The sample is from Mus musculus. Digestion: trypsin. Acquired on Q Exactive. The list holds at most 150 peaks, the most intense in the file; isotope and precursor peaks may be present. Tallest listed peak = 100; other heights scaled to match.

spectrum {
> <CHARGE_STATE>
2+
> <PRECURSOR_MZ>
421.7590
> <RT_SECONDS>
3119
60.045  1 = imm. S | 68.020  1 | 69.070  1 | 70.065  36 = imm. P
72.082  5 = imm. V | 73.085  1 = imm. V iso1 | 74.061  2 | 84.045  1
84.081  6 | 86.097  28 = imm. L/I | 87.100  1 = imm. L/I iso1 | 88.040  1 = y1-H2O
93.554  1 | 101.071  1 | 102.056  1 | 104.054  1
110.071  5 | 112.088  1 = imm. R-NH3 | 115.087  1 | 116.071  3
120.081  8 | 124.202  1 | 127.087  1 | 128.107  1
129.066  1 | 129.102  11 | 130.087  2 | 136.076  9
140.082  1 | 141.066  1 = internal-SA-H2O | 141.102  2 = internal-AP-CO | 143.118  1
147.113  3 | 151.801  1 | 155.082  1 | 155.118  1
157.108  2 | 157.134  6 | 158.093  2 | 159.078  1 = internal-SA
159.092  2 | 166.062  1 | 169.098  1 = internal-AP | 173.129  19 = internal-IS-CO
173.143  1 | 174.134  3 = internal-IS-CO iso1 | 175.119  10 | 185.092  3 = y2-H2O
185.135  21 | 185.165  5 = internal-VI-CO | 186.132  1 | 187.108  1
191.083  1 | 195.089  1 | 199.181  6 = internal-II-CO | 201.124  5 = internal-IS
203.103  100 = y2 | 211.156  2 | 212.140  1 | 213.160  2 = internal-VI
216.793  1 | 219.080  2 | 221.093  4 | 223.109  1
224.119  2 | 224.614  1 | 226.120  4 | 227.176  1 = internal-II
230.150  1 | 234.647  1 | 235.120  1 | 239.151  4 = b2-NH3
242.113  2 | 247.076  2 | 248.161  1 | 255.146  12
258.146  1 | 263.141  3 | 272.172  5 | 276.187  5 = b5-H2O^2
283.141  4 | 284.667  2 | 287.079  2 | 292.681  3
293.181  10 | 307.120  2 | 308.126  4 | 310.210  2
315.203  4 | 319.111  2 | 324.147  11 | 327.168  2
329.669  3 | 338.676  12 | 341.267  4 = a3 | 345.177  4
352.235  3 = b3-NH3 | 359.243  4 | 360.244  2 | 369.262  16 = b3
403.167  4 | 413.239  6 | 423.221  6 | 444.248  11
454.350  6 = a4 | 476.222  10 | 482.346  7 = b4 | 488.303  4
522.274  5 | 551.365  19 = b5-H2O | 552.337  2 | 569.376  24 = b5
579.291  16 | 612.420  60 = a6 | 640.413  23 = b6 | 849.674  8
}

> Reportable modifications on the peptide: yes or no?
No, none to report.

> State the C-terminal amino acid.
Serine (S)

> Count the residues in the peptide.
Peptide length = 8 residues.

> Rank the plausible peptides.
RVIISAPS
Conf.: probable, 90%
Other possibilities: none

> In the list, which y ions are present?
y2.